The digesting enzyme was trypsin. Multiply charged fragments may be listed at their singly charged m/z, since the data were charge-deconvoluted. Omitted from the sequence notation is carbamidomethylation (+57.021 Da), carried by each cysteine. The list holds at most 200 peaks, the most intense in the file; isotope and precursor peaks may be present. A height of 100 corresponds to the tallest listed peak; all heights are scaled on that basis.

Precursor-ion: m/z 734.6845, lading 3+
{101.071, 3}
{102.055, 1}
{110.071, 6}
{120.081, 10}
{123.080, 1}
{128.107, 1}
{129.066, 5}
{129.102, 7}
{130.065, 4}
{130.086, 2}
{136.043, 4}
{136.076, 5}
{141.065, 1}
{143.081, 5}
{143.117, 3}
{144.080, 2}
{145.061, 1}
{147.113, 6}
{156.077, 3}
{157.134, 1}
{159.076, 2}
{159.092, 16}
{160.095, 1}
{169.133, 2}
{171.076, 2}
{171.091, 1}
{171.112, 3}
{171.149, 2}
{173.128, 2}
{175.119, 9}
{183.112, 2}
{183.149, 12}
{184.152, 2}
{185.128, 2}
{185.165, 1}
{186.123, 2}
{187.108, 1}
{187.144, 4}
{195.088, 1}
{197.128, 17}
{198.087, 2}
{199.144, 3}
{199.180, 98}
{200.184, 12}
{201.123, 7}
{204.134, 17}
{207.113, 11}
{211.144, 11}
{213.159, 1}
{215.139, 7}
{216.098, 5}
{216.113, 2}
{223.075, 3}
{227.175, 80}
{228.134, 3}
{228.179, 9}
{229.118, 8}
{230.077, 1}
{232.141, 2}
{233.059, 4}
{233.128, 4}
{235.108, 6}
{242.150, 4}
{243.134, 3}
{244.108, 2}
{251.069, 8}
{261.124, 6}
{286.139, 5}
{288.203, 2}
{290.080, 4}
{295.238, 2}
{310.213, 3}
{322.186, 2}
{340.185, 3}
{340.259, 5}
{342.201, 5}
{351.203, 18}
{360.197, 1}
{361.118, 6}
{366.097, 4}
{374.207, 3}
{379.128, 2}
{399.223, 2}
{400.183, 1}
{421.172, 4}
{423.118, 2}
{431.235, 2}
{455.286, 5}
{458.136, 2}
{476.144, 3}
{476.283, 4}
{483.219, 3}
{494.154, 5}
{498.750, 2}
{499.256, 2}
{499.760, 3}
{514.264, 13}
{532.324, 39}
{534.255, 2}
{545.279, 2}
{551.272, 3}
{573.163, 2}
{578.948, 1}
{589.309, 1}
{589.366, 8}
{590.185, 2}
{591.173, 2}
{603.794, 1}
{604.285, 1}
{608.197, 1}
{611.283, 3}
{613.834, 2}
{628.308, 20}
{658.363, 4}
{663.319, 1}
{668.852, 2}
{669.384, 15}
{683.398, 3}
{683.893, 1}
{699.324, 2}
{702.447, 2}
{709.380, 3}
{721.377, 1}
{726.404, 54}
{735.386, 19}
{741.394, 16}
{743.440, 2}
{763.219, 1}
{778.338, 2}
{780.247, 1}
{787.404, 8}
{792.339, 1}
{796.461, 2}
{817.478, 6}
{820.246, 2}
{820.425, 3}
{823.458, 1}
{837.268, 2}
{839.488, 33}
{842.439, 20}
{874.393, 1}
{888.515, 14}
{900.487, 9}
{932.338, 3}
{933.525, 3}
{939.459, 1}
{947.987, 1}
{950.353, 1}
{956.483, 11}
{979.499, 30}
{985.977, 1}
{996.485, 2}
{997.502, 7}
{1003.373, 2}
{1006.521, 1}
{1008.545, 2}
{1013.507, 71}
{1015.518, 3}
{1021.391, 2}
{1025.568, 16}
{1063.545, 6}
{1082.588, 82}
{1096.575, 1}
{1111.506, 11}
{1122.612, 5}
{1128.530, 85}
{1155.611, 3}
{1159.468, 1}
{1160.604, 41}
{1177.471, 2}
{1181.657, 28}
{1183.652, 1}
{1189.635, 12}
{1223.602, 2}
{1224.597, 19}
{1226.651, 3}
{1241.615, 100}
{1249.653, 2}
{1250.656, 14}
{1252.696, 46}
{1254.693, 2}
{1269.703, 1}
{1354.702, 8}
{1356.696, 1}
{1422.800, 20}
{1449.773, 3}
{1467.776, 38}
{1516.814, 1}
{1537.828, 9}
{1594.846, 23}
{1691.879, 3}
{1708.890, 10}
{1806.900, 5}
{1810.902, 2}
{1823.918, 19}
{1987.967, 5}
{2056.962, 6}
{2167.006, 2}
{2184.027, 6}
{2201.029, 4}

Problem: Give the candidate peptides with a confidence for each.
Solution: AGSM[+31.9898]DNGDGIAVGWLGHPIFR
Reliability: 90%

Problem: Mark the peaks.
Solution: 175.119 -> y(1); 322.186 -> y(2); 532.324 -> y(4); 669.384 -> y(5); 726.404 -> y(6); 839.488 -> y(7); 1025.568 -> y(8); 1082.588 -> y(9); 1181.657 -> y(10); 1252.696 -> y(11); 683.398 -> y(12) 2+; 1422.800 -> y(13); 1537.828 -> y(14); 1594.846 -> y(15); 1708.890 -> y(16); 1823.918 -> y(17); 129.066 -> b(2); 216.098 -> b(3); 379.128 -> b(4); 494.154 -> b(5); 608.197 -> b(6); 780.247 -> b(8); 837.268 -> b(9); 950.353 -> b(10); 1021.391 -> b(11); 1177.471 -> b(13); 709.380 -> y(6)-NH3; 1008.545 -> y(8)-NH3; 1691.879 -> y(16)-NH3; 1806.900 -> y(17)-NH3; 2056.962 -> y(19)-NH3; 198.087 -> b(3)-H2O; 361.118 -> b(4)-H2O; 476.144 -> b(5)-H2O; 590.185 -> b(6)-H2O; 591.173 -> b(6)-NH3; 763.219 -> b(8)-NH3; 820.246 -> b(9)-NH3; 932.338 -> b(10)-H2O; 1003.373 -> b(11)-H2O; 1159.468 -> b(13)-H2O; 101.071 -> a(2); 228.134 -> internal AVG; 230.077 -> internal GDG; 242.150 -> internal GIA; 286.139 -> internal DGI; 366.097 -> internal SM[+31.9898]D; 423.118 -> internal GSM[+31.9898]D; 110.071 -> imm(H); 120.081 -> imm(F); 159.092 -> imm(W); 160.095 -> imm(W) M+1; 683.893 -> y(12) 2+ M+1